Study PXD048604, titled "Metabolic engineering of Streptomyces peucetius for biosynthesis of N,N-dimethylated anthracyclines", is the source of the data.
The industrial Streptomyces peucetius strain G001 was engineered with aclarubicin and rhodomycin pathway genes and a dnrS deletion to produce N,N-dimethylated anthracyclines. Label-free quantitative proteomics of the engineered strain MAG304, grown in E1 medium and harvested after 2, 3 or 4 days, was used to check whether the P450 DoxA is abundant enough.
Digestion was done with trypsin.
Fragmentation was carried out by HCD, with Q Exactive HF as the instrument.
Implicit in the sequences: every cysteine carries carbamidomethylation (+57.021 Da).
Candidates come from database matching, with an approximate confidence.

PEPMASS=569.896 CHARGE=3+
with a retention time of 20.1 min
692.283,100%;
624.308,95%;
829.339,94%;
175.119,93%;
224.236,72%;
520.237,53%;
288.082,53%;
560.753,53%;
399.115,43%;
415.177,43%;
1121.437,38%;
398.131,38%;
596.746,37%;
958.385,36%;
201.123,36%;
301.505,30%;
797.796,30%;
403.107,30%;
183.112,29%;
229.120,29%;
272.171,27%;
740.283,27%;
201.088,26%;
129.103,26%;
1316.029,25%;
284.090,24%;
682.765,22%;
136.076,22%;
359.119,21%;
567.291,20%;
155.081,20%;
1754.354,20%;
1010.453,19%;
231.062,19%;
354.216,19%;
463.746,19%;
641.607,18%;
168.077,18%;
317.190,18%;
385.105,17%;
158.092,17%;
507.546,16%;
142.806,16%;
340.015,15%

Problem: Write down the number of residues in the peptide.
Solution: Number of residues: 15.

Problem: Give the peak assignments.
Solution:
* 175.119 = y1
* 1121.437 = y9
* 596.746 = y10++
* 682.765 = y12++
* 740.283 = y13++
* 797.796 = y14++
* 229.120 = b2
* 958.385 = b9
* 158.092 = y1-NH3
* 201.123 = a2
* 288.082 = int DDG
* 359.119 = int DGDA
* 403.107 = int DDGD
* 136.076 = immonium Y

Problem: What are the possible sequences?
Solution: IDDGDAYAHEDDSER
P(correct): 0.99

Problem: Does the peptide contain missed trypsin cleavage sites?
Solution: No site was missed.

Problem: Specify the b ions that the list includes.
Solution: b2 and b9.